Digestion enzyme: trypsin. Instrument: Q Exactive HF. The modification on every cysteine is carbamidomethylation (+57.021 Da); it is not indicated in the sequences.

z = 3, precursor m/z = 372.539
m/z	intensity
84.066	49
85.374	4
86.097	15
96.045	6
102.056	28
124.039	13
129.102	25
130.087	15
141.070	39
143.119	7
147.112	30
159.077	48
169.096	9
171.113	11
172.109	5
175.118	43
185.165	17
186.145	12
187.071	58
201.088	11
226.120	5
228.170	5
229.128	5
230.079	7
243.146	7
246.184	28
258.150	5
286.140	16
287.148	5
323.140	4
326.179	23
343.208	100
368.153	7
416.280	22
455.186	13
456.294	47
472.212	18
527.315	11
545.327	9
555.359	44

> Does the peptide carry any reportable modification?
Nope.

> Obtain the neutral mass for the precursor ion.
1114.595 Da, from (m/z − 1.00728) × 3.

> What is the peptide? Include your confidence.
NKDNVEAVVK (99%)

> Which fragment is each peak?
* 102.06 = immonium E
* 129.10 = y1-H2O+
* 130.09 = y1-NH3+
* 147.11 = y1+
* 226.12 = b2-NH3+
* 228.17 = y2-H2O+
* 243.15 = b2+
* 246.18 = y2+
* 286.14 = b5++
* 416.28 = y4+
* 455.19 = b4-NH3+
* 472.21 = b4+
* 527.32 = y5-H2O+
* 545.33 = y5+

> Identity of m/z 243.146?
The peak at m/z 243.146 belongs to b2+, i.e. the first 2 residues (NK), charge 1+.